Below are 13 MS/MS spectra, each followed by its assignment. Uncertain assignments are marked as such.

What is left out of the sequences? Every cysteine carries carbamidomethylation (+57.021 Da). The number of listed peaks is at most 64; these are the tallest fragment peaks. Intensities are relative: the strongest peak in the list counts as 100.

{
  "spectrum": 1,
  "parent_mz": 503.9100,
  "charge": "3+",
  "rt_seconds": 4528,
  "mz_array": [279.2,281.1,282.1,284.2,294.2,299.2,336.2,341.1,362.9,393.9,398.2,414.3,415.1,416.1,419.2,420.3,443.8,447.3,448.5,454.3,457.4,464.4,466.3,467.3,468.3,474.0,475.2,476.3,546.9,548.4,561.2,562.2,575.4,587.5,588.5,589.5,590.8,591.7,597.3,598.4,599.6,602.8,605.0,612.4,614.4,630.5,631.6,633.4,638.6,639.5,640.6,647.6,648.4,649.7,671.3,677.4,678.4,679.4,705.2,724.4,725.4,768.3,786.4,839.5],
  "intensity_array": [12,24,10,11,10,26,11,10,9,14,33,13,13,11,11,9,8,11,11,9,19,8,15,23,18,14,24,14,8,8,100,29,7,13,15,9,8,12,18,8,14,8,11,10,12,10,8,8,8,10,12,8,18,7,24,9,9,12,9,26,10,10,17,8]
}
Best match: HYLFYDGESVSGK(+8) (prob. 0.99)
Peak identities: 281.1: y3-H2O or b4^2, 299.2: y3, 336.2: y7^2, 362.9: b5^2, 393.9: y8^2, 398.2: y4, 467.3: y5-H2O, 475.2: y9^2, 561.2: b4, 562.2: b4 isotope, 614.4: y6, 671.3: y7, 724.4: b5, 725.4: b5 isotope, 786.4: y8, 839.5: b6

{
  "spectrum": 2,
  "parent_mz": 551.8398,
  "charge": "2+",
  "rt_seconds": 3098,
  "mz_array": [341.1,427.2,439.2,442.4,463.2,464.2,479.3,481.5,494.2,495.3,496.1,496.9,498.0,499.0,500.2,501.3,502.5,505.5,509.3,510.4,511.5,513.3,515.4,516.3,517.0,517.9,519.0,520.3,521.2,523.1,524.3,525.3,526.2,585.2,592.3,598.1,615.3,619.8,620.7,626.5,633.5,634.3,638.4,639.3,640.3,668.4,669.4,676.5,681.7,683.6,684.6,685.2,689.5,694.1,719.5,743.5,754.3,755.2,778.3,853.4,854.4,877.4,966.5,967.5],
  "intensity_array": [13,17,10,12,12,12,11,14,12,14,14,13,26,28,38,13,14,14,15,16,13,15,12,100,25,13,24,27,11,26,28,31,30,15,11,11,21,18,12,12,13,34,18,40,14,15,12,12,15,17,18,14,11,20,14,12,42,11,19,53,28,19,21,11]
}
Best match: K(+8)LVDLVNQR(+10) (prob. 0.90)
Peak identities: 427.2: y3 or y7^2, 464.2: b4, 526.2: y4, 639.3: y5, 640.3: y5 isotope, 676.5: b6, 754.3: y6, 755.2: y6 isotope, 853.4: y7, 854.4: y7 isotope, 966.5: y8, 967.5: y8 isotope

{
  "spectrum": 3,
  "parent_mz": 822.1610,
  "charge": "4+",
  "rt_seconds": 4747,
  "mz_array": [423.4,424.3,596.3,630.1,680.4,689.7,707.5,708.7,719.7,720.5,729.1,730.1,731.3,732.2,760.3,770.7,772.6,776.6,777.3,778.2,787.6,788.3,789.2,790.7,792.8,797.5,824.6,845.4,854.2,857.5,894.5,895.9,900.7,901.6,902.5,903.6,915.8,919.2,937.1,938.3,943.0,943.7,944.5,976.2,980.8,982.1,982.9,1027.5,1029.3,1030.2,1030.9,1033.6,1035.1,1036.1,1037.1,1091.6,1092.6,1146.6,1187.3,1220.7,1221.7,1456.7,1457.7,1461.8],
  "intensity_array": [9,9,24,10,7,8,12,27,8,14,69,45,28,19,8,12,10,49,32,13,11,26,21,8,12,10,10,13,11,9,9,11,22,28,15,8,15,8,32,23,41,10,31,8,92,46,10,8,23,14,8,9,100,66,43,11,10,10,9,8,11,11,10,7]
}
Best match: ALYLQQR(+6)PEDETELHPTLNADDQECK(+4)R(+6) (prob. 0.99)
Peak identities: 423.4: y6^2, 680.4: y11^2, 689.7: y17^3, 729.1: y12^2, 776.6: b20^3, 790.7: b13^2, 797.5: y13^2, 845.4: y6, 854.2: y14^2, 915.8: b15^2, 1033.6: y17^2, 1220.7: b10, 1456.7: y12, 1457.7: y12 isotope

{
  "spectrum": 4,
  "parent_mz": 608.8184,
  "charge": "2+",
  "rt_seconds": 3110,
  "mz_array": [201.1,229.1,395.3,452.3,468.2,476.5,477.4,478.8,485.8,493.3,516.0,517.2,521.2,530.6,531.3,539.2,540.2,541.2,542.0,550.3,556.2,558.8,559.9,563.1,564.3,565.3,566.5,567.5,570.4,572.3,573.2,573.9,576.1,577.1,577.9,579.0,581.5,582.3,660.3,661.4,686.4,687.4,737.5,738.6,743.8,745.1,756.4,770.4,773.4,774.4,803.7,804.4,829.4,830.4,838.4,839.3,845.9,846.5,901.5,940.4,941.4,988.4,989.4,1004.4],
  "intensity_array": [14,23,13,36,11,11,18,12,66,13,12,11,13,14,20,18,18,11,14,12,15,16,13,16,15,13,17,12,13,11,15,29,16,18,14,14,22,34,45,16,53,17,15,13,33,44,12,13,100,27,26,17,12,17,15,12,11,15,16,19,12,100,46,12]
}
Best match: VESQSSFGTLR(+6) (prob. 0.99)
Peak identities: 201.1: a2, 229.1: b2, 395.3: y3, 452.3: y4, 531.3: b5, 582.3: y5-NH3, 686.4: y6, 687.4: y6 isotope, 756.4: y7-NH3, 773.4: y7, 774.4: y7 isotope, 804.4: b8-H2O, 901.5: y8, 988.4: y9, 989.4: y9 isotope

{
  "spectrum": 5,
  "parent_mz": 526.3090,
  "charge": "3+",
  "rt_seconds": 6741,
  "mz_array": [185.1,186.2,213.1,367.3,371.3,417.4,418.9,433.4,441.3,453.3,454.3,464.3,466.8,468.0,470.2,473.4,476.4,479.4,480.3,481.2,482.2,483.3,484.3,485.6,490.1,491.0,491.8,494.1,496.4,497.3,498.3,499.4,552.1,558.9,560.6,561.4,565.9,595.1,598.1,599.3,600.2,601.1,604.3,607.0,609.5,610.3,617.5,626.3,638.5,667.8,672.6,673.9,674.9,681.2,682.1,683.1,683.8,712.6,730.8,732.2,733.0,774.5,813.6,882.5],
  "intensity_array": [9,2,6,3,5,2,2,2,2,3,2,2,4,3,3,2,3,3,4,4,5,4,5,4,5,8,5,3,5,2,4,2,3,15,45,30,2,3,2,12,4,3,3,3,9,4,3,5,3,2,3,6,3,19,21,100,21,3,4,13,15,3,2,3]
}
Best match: IVFPHGITLDLVSR(+10) (prob. 0.99)
Peak identities: 185.1: y1, 213.1: b2, 371.3: y3, 484.3: y4, 560.6: y10^2, 599.3: y5, 600.2: y5 isotope, 609.5: y11^2, 683.1: y12^2, 732.2: y13^2

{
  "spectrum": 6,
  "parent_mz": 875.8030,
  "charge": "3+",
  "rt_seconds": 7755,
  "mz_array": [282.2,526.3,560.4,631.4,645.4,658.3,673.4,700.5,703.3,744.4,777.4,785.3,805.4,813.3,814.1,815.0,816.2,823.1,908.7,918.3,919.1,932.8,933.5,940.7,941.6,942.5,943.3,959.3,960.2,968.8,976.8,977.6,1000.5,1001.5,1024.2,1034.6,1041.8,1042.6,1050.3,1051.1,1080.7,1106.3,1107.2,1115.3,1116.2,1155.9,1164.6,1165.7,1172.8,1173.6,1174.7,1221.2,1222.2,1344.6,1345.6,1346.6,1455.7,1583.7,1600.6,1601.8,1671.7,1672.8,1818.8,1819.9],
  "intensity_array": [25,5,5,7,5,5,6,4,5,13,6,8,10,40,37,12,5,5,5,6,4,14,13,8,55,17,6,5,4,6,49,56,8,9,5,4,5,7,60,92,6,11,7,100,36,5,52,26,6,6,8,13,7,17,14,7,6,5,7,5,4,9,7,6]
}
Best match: AIIVEFAQQGLNAALFYENK(+8)DPR(+10) (prob. 0.90)
Peak identities: 282.2: y2, 526.3: b5, 645.4: a6, 673.4: b6, 744.4: b7, 785.3: y13^2, 813.3: y14^2, 932.8: y16-H2O^2, 941.6: y16^2, 976.8: y17^2, 1000.5: b9, 1050.3: y18^2, 1106.3: b20-H2O^2 or y19-H2O^2, 1115.3: y19^2 or b20^2, 1164.6: y20^2, 1172.8: b21^2, 1221.2: y21^2 or b22^2, 1455.7: y12

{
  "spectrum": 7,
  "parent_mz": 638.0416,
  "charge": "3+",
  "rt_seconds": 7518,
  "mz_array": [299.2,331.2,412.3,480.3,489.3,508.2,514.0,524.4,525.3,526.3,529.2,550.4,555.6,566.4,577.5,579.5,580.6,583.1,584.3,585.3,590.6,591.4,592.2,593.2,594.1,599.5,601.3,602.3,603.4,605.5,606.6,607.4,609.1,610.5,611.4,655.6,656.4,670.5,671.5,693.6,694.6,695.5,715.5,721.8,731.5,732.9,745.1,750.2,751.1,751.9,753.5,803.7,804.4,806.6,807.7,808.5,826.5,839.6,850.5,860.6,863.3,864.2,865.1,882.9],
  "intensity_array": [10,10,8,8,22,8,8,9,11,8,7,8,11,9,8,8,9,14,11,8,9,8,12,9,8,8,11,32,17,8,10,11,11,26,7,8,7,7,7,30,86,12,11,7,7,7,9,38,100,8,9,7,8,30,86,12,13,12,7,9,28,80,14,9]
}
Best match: GQLLIFGATNWDLIGR(+6)K(+4) (prob. 0.75)
Peak identities: 299.2: b3, 412.3: b4, 525.3: b5, 579.5: y5-NH3, 601.3: b11^2, 694.6: y12^2, 715.5: b13^2, 751.1: y13^2, 807.7: y14^2, 864.2: y15^2

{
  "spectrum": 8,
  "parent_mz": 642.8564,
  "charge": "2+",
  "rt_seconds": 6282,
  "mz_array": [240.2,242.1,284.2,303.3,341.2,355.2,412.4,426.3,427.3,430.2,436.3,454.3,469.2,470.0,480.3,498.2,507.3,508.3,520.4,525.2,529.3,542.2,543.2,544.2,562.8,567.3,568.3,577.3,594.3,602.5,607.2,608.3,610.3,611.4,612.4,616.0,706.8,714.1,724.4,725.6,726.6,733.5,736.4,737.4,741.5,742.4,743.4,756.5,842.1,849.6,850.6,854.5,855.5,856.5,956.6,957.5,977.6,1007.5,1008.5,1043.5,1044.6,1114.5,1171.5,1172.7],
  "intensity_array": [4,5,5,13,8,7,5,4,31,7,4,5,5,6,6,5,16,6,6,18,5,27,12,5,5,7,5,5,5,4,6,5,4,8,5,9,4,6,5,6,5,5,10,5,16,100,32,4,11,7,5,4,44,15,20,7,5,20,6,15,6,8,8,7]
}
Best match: IGASTLLSDIER(+10) (prob. 0.99)
Peak identities: 242.1: b3, 427.3: y3, 430.2: b5, 525.2: b6-H2O or y4-NH3, 542.2: y4, 611.4: y5-H2O, 724.4: y6-H2O, 742.4: y6, 855.5: y7, 856.5: y7 isotope, 956.6: y8, 957.5: y8 isotope, 1043.5: y9, 1044.6: y9 isotope, 1114.5: y10, 1171.5: y11, 1172.7: y11 isotope

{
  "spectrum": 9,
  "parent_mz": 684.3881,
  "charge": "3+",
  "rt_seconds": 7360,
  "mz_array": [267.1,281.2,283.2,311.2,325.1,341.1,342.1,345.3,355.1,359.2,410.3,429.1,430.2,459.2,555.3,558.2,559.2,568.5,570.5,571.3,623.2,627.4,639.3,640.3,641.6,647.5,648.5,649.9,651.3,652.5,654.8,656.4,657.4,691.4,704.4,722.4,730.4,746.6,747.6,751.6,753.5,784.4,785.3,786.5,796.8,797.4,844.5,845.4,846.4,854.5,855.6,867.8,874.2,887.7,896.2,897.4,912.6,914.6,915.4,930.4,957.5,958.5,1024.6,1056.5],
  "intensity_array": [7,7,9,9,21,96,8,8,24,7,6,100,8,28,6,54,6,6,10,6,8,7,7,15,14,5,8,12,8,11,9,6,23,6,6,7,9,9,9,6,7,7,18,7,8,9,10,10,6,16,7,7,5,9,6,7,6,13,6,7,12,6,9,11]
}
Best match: YK(+8)QIVLTGILEQVVNCR(+10) (prob. 0.99)
Peak identities: 283.2: b2-NH3, 459.2: y3, 558.2: y4, 559.2: y4 isotope, 639.3: y5-H2O, 640.3: b5, 649.9: y11^2, 657.4: y5, 747.6: b13^2, 753.5: b6, 785.3: y6, 786.5: y6 isotope, 797.4: b14^2, 854.5: b7, 855.6: b7 isotope, 897.4: y7-NH3, 914.6: y7, 915.4: y7 isotope, 1024.6: b9

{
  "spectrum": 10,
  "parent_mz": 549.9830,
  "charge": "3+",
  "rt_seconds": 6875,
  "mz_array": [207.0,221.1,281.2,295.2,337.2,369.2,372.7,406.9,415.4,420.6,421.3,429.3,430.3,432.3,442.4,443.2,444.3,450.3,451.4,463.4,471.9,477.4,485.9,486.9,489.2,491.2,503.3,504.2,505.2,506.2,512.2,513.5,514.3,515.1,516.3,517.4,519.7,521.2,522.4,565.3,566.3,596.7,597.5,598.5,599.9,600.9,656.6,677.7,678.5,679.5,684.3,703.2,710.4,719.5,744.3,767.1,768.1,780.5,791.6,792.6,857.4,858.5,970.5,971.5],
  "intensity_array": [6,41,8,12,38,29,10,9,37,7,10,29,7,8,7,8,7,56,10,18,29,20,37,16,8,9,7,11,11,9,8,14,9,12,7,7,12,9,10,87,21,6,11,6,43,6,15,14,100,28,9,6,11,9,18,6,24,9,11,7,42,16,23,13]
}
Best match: LPAHYQFLLDLGVR(+6) (prob. 0.99)
Peak identities: 337.2: y3, 429.3: b7^2, 432.3: y4-H2O, 450.3: y4, 451.4: y4 isotope, 485.9: b8^2, 565.3: y5, 566.3: y5 isotope, 599.9: b10^2, 656.6: b11^2, 678.5: y6, 679.5: y6 isotope, 710.4: b6, 719.5: y12^2, 768.1: y13^2, 791.6: y7, 792.6: y7 isotope, 857.4: b7, 858.5: b7 isotope, 970.5: b8, 971.5: b8 isotope

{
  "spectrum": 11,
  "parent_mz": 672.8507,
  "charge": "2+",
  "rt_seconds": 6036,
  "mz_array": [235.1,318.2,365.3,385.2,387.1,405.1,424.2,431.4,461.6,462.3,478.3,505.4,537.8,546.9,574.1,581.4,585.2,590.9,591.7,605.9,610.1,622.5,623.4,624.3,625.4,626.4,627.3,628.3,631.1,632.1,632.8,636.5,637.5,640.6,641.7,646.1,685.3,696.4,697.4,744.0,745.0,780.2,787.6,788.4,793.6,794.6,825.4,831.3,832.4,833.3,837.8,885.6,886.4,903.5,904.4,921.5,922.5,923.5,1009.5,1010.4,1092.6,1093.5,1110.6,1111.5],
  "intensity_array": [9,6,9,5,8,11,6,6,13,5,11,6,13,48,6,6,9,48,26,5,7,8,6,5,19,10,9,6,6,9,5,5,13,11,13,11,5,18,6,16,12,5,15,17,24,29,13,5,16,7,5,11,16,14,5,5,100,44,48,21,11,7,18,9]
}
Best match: M(ox)STSPEAFLALR(+6) (prob. 0.99)
Peak identities: 235.1: b2, 318.2: b3-H2O, 365.3: y3, 405.1: b4-H2O, 461.6: y8^2, 478.3: y4, 505.4: y9^2, 546.9: y10-H2O^2, 625.4: y5, 626.4: y5 isotope, 696.4: y6, 697.4: y6 isotope, 825.4: y7, 922.5: y8, 923.5: y8 isotope, 1009.5: y9, 1010.4: y9 isotope, 1092.6: y10-H2O, 1110.6: y10, 1111.5: y10 isotope

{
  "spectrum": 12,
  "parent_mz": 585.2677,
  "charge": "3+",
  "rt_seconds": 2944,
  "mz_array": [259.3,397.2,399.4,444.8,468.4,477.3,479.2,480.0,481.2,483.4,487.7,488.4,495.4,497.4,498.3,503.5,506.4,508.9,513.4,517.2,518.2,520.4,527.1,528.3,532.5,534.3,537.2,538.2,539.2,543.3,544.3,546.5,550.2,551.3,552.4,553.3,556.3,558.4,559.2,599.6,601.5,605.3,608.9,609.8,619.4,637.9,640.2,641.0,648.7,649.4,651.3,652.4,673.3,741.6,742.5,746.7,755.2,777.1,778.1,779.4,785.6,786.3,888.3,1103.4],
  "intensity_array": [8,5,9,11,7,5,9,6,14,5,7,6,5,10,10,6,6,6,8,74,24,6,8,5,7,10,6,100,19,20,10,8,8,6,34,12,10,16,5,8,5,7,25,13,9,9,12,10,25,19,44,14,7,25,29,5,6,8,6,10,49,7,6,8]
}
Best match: NIHESCM(ox)SQIGWNR(+6) (prob. 0.80)
Peak identities: 444.8: b7^2, 479.2: b8-H2O^2, 481.2: y3, 538.2: y4, 539.2: y4 isotope, 543.3: b9-H2O^2, 552.4: b9^2, 608.9: b10^2, 651.3: y5, 652.4: y5 isotope, 779.4: y6, 888.3: b7, 1103.4: b9

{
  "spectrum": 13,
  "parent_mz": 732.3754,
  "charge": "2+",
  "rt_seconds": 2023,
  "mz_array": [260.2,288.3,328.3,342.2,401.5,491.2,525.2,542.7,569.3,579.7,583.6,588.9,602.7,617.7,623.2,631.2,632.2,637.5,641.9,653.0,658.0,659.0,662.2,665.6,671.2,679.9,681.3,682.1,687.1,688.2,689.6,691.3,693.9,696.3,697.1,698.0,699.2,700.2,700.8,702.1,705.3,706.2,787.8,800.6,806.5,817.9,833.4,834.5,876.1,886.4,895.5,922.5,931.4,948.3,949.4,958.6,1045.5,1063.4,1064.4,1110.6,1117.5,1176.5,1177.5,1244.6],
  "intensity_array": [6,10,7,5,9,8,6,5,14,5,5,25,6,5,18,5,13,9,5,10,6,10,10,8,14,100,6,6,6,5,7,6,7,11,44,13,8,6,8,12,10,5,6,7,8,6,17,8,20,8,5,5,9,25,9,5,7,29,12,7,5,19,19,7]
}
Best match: TWLDDK(+8)QSQQAK(+8) (prob. 0.99)
Peak identities: 260.2: a2, 288.3: b2, 569.3: y5, 588.9: y10^2, 631.2: b5, 697.1: y6, 698.0: y6 isotope, 833.4: y7, 834.5: y7 isotope, 895.5: b7, 931.4: y8-NH3, 948.3: y8, 949.4: y8 isotope, 1045.5: y9-H2O, 1063.4: y9, 1064.4: y9 isotope, 1110.6: b9, 1176.5: y10

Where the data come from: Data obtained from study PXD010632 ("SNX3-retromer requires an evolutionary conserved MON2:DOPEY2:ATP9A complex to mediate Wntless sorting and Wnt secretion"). The sample material stems from Homo sapiens. Sample conditions: strain: RPE-1; material: cell lysate; extract: GFP nanotrap immunoprecipitation; silac channels: GFP (light), GFP-SNX3 (medium), GFP-SNX12 (heavy). Cleaved with trypsin. How were the spectra acquired? On LTQ Orbitrap Velos, using CID. Low-resolution MS/MS; allow 0.5 m/z on fragment masses.